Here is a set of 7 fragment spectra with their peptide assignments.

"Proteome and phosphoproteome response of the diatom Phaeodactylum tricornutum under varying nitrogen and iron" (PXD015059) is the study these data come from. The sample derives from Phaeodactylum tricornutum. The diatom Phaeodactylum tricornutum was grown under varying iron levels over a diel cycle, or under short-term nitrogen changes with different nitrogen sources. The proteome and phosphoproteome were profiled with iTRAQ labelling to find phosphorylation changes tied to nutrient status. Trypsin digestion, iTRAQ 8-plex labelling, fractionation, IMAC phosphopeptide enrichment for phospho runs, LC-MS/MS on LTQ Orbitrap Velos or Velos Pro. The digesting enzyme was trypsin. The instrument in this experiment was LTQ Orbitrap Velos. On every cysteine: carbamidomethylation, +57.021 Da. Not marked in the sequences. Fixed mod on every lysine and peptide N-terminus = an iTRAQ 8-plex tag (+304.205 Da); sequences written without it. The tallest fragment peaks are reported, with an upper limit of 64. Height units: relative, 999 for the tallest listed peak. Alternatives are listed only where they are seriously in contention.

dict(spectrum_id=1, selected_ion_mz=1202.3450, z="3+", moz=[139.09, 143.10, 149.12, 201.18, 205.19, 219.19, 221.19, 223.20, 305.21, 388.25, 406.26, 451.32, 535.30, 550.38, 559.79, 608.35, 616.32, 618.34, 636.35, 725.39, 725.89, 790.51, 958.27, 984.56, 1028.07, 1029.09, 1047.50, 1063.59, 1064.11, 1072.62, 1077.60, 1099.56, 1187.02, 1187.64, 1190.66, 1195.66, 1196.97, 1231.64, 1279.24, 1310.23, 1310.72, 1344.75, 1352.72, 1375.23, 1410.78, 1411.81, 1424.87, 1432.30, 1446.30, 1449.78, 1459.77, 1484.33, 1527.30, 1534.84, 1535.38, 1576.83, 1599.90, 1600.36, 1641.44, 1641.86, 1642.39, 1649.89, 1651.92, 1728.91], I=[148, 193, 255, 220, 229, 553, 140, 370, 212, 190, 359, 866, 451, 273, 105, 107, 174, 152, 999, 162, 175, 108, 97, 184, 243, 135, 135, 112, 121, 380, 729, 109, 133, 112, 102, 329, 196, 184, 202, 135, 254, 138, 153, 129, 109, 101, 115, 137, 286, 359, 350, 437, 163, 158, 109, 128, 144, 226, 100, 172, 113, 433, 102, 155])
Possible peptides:
#1 TETPNAEALLDLLVNRVPPGVDEAAYVK via the M+2 peak (0.90)
Modifications: only the fixed ones
Chemical formula: C147[13C]14H264N40[15N]2O50
Intensity explained: 54%
Protein: Aconitate hydratase B (PHATRDRAFT_26290, B7FUR4)
Explained peaks: 636.35 b3 | 451.32 y1 | 1077.60 b17++ | 535.30 b2 | 1484.33 y25++ | 1072.62 y17++ | 406.26 b1 | 1449.78 y11 | 1459.77 b11 | 1195.66 prec-H2O+++ | 550.38 y2 | 1028.07 b16++ | 984.56 y6 | 1231.64 b9 | 725.89 y11++ isotope | 1527.30 b26++ | 725.39 y11++ | 1534.84 y26++ | 1352.72 y10 | 618.34 b3-H2O | 1344.75 b10 | 1047.50 b7 | 1310.23 b22++ | 1576.83 b27++ | 1064.11 y17-NH3++ | 1063.59 y17-H2O++ | 608.35 a3

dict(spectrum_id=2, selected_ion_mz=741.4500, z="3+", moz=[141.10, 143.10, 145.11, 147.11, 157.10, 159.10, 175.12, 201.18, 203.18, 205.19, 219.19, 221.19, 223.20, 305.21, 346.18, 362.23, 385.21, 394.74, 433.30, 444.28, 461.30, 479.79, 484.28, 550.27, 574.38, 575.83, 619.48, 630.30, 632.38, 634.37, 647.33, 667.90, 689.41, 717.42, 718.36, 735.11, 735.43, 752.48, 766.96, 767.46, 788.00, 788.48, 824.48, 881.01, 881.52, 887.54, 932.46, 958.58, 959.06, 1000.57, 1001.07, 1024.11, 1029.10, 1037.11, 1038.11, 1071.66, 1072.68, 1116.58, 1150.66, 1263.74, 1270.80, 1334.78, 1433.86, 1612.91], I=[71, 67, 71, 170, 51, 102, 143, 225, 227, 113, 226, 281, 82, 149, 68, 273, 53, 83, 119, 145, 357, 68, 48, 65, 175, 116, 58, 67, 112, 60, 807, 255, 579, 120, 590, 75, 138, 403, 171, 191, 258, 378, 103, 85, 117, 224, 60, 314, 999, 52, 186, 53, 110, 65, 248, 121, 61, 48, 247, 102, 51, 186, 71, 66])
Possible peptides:
#1 GVLDVVAIKAPGFGNR via the M+1 peak (0.99)
Modifications: only the fixed ones
Chemical formula: C87[13C]14H169N27[15N]2O26
Intensity explained: 64%
Protein: 60 kDa chaperonin (PTTT1_LOCUS29181, A0A8J9X3L6)
Explained peaks: 647.33 y6 | 718.36 y7 | 689.41 b4 | 752.48 b9++ | 788.48 b5 | 461.30 b2 | 958.58 b7 | 362.23 b1 | 788.00 b10++ | 667.90 y10++ | 1150.66 y8 | 887.54 b6 | 767.46 y12++ isotope | 1334.78 y10 | 574.38 b3 | 766.96 y12++ | 305.21 tag ion | 175.12 y1 | 735.43 prec-NH3+++ | 1071.66 b8 | 717.42 y11++ | 433.30 a2 | 881.52 y14++ isotope | 575.83 y8++ | 632.38 y9++ | 824.48 y13++ | 1263.74 y9 | 881.01 y14++ | 735.11 prec-H2O+++ | 1433.86 y11 | 346.18 y3 | 630.30 y6-NH3 | 550.27 y5 | 1024.11 b15++ | 385.21 internal DVVA

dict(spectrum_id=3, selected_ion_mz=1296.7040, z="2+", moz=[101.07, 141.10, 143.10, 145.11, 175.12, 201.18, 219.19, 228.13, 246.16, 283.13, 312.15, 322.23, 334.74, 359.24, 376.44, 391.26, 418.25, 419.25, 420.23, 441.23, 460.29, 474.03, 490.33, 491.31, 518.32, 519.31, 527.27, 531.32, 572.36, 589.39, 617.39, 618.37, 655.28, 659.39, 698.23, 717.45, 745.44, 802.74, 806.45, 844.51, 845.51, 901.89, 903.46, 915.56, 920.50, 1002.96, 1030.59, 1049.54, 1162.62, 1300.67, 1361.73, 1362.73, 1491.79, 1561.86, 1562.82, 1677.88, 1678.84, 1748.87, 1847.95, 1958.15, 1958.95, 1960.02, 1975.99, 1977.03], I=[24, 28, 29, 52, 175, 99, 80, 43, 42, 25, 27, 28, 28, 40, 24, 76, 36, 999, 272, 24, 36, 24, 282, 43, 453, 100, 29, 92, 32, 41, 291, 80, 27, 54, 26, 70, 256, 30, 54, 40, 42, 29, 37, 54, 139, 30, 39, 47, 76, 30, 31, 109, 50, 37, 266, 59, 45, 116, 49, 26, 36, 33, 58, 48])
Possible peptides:
#1 NVVQVADAESILQ[+0.9840]NFQATLAR (0.98)
Modifications: deamidation on Q13
Chemical formula: C106[13C]7H186N31[15N]O37
Intensity explained: 72%
Protein: Uncharacterized protein (PHATRDRAFT_54869, B7G685)
Explained peaks: 419.25 b1 | 518.32 b2 | 617.39 b3 | 490.33 a2 | 1562.82 y14 | 745.44 b4 | 175.12 y1 | 920.50 y8 | 1748.87 y16 | 1362.73 y12 | 531.32 y5 | 391.26 a1 | 1162.62 y10 | 1975.99 y18 | 806.45 y7 | 915.56 b6 | 659.39 y6 | 1491.79 y13 | 1847.95 y17 | 1049.54 y9 | 228.13 internal VQ | 246.16 y2 | 589.39 a3 | 844.51 b5 | 359.24 y3 | 1030.59 b7 | 903.46 y8-NH3 | 1958.95 y18-NH3 | 460.29 y4 | 1300.67 b10-NH3 | 101.07 immonium Q

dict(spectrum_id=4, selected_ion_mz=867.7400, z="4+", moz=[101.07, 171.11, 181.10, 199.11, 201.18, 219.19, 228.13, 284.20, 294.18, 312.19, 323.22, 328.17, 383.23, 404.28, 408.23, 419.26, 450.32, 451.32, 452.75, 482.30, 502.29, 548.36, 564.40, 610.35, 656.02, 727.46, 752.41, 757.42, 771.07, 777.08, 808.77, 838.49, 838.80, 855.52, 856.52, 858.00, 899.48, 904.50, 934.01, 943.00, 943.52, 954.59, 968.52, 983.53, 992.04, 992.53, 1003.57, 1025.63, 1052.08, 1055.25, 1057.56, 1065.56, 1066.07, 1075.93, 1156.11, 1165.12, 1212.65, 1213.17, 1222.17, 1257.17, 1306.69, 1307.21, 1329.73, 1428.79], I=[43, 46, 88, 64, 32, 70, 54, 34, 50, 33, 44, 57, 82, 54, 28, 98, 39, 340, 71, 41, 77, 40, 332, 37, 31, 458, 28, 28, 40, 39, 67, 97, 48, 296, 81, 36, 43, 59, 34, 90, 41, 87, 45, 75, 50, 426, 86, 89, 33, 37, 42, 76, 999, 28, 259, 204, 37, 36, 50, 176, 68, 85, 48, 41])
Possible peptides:
#1 NLATEAVLGSTIAHDSVFPTLAVQYLK via the M+1 peak (0.99)
Modifications: only the fixed ones
Chemical formula: C144[13C]14H256N38[15N]2O46
Intensity explained: 74%
Protein: Uncharacterized protein (PHATR_43801, B5Y4C7)
Explained peaks: 1066.07 b18++ | 727.46 y3 | 992.53 b17++ | 451.32 y1 | 564.40 y2 | 855.52 y4 | 1156.11 b20-H2O++ | 1165.12 b20++ | 1257.17 b22++ | 419.26 b1 | 838.49 y4-NH3 | 943.00 b16++ | 1025.63 y6 | 181.10 internal PT-H2O | 954.59 y5 | 1003.57 b7 | 383.23 internal PTLA | 983.53 b17-H2O++ | 199.11 internal PT | 904.50 b6 | 228.13 internal VQ | 294.18 internal PTL-H2O | 171.11 internal AV | 899.48 b15++ | 101.07 immonium Q | 1057.56 b18-NH3++ | 482.30 internal PTLAV | 1212.65 b21-H2O++ | 312.19 internal PTL

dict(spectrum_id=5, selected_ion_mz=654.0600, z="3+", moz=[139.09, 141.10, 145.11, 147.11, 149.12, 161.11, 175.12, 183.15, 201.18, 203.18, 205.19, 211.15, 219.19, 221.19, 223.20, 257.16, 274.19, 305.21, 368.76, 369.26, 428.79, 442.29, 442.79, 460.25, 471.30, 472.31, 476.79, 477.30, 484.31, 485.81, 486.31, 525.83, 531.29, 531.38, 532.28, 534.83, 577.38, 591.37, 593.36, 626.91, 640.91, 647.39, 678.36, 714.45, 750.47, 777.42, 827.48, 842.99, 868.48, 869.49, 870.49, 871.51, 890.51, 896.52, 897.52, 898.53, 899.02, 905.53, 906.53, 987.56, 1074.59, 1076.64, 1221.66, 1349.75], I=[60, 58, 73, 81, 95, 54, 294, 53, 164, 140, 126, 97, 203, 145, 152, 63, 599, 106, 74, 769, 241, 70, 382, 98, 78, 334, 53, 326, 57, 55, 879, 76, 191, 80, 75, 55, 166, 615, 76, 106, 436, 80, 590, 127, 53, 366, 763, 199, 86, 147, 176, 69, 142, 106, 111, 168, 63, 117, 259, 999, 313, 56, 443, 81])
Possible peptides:
#1 KFSPLVFAGEVR via the M+2 peak (0.99)
Modifications: only the fixed ones
Chemical formula: C78[13C]14H148N22[15N]2O22
Intensity explained: 62%
Protein: Phospho-2-dehydro-3-deoxyheptonate aldolase (AroA, B7FRJ9)
Explained peaks: 987.56 y9 | 486.31 b3++ | 369.26 b1++ | 591.37 b5++ | 274.19 y2 | 678.36 y6 | 1221.66 y11 | 640.91 b6++ | 442.79 b2++ | 777.42 y7 | 477.30 b3-H2O++ | 1074.59 y10 | 175.12 y1 | 842.99 b10++ | 531.29 y5 | 890.51 y8 | 714.45 b7++ | 305.21 tag ion | 460.25 y4 | 211.15 internal PL | 647.39 prec-H2O+++ | 525.83 b4-H2O++ | 257.16 y2-NH3 | 534.83 b4++ | 183.15 internal PL-CO

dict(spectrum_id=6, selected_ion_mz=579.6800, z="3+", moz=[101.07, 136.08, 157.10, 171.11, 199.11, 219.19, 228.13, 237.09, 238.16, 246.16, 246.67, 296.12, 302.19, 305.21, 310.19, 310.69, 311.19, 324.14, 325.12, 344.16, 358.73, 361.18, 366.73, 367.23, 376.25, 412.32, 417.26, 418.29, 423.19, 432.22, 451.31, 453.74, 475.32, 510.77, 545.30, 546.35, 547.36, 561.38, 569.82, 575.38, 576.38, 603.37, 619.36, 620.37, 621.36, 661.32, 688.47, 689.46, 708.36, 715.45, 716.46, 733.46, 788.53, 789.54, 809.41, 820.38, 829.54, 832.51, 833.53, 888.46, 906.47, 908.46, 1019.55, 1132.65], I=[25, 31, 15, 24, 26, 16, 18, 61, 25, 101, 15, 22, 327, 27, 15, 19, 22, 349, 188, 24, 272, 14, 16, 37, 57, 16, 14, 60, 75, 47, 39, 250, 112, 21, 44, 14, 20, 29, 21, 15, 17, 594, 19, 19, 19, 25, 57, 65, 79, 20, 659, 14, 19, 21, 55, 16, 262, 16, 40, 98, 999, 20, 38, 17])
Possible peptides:
#1 AVQLLPTYLADAR via the M+2 peak (0.99)
Modifications: only the fixed ones
Chemical formula: C72[13C]7H131N20[15N]O22
Intensity explained: 65%
Protein: Aminotransferase class I/classII large domain-containing protein (PTTT1_LOCUS54659, A0A8J9T849)
Explained peaks: 906.47 y8 | 716.46 b4 | 603.37 b3 | 829.54 b5 | 453.74 y8++ | 475.32 b2 | 246.16 y2 | 888.46 y8-H2O | 708.36 y6 | 376.25 b1 | 688.47 a4 | 809.41 y7 | 432.22 y4 | 545.30 y5 | 1019.55 y9 | 136.08 immonium Y | 305.21 tag ion | 199.11 internal PT | 661.32 internal PTYLAD | 101.07 immonium Q | 171.11 internal PT-CO | 344.16 y3-NH3 | 228.13 internal VQ | 1132.65 y10 | 576.38 a3 isotope | 575.38 a3 | 361.18 y3

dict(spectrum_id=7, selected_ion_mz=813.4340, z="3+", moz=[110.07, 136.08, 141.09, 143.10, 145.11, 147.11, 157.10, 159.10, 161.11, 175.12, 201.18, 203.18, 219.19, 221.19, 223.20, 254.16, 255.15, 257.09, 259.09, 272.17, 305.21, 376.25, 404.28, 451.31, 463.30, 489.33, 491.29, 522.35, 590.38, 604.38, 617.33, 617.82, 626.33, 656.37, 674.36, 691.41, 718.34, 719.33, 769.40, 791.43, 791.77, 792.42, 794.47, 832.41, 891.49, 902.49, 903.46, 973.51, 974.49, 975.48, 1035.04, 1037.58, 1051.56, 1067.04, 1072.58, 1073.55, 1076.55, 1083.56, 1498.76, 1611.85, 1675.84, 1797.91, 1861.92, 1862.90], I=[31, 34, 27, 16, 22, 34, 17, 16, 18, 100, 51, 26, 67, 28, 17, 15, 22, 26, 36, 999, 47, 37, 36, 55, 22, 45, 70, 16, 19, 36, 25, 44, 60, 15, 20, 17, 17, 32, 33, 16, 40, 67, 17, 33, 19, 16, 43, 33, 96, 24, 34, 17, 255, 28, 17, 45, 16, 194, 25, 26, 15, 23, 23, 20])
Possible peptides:
#1 WISAEANSLM[+15.9949]SGLLTRDPR via the M+1 peak (0.90)
Modifications: oxidation on M10
Chemical formula: C98[13C]7H173N30[15N]O33S
Intensity explained: 48%
Protein: Uncharacterized protein (PHATRDRAFT_10865, B7FUN1)
Explained peaks: 272.17 y2 | 1083.56 b17++ | 175.12 y1 | 491.29 b1 | 626.33 y5-H2O | 791.77 prec-CH4SO+++ | 604.38 b2 | 1611.85 y15-CH4SO | 255.15 y2-NH3 | 463.30 a1 | 891.49 b5 | 691.41 b3 | 1675.84 y15 | 254.16 y2-H2O